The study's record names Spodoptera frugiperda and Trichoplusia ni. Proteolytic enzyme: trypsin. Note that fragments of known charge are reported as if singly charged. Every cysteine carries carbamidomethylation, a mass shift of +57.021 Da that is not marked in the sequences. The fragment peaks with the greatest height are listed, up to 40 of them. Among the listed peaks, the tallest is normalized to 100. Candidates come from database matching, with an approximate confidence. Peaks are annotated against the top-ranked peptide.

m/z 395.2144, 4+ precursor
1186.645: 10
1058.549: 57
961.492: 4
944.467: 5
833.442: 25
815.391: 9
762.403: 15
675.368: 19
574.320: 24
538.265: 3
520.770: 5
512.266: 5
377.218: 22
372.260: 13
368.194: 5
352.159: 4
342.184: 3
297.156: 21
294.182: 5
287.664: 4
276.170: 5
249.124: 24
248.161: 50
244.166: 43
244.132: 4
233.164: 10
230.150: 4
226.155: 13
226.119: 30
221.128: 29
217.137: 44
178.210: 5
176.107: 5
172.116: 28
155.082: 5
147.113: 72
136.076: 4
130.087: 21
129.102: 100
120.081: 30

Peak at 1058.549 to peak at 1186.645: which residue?
Delta = 128.096; match: lysine (K) (residue mass 128.095).

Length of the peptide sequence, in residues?
The peptide is 14 residues long.

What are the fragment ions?
y1 (147.113), y2 (244.166), y3 (372.260), y5 (574.320), y5++ (287.664), y6 (675.368), y7 (762.403), y8 (833.442), y9 (961.492), y10 (1058.549), y11 (1186.645), y1-H2O (129.102), y1-NH3 (130.087), y2-H2O (226.155), y9-NH3 (944.467), y10-H2O++ (520.770), a2 (217.137), internal PQ (226.119), internal FK (276.170), internal PQA (297.156), immonium F (120.081)

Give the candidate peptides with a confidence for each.
MLFKPQASTSDKPK
Match probability: 99%

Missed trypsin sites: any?
Zero missed sites.

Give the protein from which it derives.
DNA polymerase delta subunit 2 (LOC113496567, A0A7E5VU09, Trichoplusia ni), residues 1 to 14.